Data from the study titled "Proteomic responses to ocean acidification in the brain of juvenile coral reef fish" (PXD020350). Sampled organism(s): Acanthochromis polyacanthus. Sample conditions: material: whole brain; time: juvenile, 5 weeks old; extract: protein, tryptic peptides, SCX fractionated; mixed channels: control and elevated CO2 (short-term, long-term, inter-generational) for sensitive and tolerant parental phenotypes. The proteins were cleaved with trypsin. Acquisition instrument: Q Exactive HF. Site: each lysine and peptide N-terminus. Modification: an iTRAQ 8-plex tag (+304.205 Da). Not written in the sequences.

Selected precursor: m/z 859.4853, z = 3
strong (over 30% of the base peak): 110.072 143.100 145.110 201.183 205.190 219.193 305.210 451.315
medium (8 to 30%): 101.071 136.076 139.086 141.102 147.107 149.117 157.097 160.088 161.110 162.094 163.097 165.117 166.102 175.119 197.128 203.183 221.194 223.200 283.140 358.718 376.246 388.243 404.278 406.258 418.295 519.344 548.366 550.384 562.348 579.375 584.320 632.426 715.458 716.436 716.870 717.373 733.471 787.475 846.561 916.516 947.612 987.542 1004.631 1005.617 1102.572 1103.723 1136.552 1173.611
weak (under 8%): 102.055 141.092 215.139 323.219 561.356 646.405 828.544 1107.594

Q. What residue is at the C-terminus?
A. K, that is, lysine.

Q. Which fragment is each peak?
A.
451.32 → y1 +K
579.38 → y2 +Q
716.44 → y3 +H
358.72 → y3^2+
787.48 → y4 +A
916.52 → y5 +E
987.54 → y6 +A
1102.57 → y7 +D
1173.61 → y8 +A
406.26 → b1 +T
519.34 → b2 +L
632.43 → b3 +L
733.47 → b4 +T
846.56 → b5 +L
947.61 → b6 +T
1004.63 → b7 +G
562.35 → y2-17
715.46 → b4-18
828.54 → b5-18
101.07 → immonium Q
102.06 → immonium E
110.07 → immonium H
305.21 → cleaved tag

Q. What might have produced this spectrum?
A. TLLTLTGVNSVADAEAHQK
Probability: 99%
Also possible: -

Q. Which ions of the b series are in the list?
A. b1, b2, b3, b4, b5, b6 and b7.

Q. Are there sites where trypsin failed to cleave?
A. No site was missed.

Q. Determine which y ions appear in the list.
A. y1, y2, y3, y4, y5, y6, y7 and y8.